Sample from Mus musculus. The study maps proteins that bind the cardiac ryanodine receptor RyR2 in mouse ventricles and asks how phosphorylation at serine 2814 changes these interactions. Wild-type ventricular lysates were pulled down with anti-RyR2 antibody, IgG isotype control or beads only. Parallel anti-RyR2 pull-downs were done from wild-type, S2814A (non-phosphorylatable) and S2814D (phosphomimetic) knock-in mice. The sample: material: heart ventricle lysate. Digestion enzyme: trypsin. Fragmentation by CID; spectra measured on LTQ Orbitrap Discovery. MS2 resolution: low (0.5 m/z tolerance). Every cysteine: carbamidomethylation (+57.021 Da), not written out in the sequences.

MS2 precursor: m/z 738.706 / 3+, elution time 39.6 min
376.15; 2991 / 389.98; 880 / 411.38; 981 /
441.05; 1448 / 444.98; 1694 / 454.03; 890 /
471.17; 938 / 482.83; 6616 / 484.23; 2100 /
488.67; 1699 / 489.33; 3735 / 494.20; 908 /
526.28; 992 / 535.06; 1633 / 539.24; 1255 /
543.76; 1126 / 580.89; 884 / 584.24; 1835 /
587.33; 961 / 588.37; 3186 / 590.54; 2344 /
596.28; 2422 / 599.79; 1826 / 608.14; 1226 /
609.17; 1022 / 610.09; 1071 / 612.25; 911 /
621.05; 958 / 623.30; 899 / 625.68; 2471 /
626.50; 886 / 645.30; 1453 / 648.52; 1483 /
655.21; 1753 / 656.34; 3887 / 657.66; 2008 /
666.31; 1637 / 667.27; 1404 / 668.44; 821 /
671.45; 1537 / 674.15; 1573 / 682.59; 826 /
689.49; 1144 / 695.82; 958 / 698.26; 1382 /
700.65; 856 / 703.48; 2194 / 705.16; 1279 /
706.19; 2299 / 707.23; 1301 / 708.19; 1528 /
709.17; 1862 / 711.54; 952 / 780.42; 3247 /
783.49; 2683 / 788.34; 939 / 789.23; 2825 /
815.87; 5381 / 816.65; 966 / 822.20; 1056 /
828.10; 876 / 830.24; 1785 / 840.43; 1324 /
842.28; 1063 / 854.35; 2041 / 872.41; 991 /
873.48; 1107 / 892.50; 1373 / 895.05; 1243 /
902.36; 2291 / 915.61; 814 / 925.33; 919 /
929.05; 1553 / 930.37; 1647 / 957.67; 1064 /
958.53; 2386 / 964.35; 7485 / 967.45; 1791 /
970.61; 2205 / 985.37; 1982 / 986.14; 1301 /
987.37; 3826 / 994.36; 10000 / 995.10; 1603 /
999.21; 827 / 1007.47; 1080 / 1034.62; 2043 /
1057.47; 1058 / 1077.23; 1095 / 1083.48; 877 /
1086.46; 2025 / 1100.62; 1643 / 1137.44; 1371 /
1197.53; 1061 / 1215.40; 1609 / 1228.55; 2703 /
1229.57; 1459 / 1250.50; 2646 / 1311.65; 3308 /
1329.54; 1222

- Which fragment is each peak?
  {"494.20": "y4", "964.35": "y8", "482.83": "y8(2+)", "780.42": "y14(2+)", "815.87": "y15(2+)", "872.41": "y16(2+)", "994.36": "y18(2+)", "471.17": "b4", "584.24": "b5", "655.21": "b6", "783.49": "b7", "1137.44": "b11", "925.33": "b17(2+)", "1034.62": "b19(2+)"}

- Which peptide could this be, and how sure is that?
  #1 LIEDLAKPGAELPEEDEAM(ox)K: 99%